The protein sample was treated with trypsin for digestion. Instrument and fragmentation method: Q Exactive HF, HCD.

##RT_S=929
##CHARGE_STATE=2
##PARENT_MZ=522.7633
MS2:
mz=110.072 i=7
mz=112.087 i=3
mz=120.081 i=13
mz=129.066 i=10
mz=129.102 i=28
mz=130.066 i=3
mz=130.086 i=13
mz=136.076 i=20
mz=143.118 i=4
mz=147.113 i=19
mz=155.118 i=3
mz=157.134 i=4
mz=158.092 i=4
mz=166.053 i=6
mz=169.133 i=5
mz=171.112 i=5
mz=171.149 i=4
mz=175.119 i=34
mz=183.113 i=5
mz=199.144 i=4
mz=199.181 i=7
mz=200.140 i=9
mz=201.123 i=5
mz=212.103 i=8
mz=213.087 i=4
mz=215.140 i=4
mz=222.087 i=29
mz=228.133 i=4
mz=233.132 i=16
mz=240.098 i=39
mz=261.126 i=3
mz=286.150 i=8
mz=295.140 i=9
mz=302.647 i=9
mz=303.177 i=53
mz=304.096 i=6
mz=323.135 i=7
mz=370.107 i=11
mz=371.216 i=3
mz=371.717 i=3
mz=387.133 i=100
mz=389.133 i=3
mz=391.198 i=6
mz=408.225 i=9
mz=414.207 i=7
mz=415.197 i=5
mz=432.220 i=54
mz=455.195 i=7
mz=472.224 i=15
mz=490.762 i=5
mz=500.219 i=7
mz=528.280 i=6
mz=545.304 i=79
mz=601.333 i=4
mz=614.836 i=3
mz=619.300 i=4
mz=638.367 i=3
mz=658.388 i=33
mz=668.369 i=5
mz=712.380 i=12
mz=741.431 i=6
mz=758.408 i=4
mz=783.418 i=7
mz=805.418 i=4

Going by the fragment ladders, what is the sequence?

The precursor ion at m/z 522.7633 carries charge 2+, so its neutral mass is 1043.512 Da.

Beginning at water plus a proton (19.018), read the y ions from the C-terminus:
y1 175.119: +156.101 = R
y2 303.177: +128.058 = Q
y3 432.220: +129.043 = E
y4 545.304: +113.084 = L/I
y5 658.388: +113.084 = L/I
y6 805.418: +147.030 = M(+15.99)
Subtract the last y ion from the whole peptide (MH+): 239.10 = a gap, left open

b ions in order from the N-terminus, measured from a proton (1.007):
b? 240.098: +239.091 = a gap, left open
b? 387.133: +147.035 = M(+15.99)
b? 500.219: +113.086 = L/I

Partial sequence: [239.091 Da]M(ox)LLEQR. I and L are not distinguished.

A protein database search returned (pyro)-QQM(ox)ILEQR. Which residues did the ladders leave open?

239.091 = (pyro)-QQ (calculated 239.091)
Total: 1043.507 Da calculated, 1043.512 Da from the precursor.

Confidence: 99%
Identified fragments: 112.087 imm. R-NH3; 158.092 y1-NH3; 175.119 y1; 212.103 a2; 222.087 b2-H2O; 233.132 internal M(ox)I-CO; 240.098 b2; 261.126 internal M(ox)I; 286.150 y2-NH3; 303.177 y2; 323.135 b3-CH4SO; 370.107 b3-NH3; 387.133 b3; 414.207 y3-H2O; 415.197 y3-NH3; 432.220 y3; 472.224 a4; 490.762 p-CH4SO^2+; 500.219 b4; 528.280 y4-NH3; 545.304 y4; 658.388 y5; 741.431 y6-CH4SO; 805.418 y6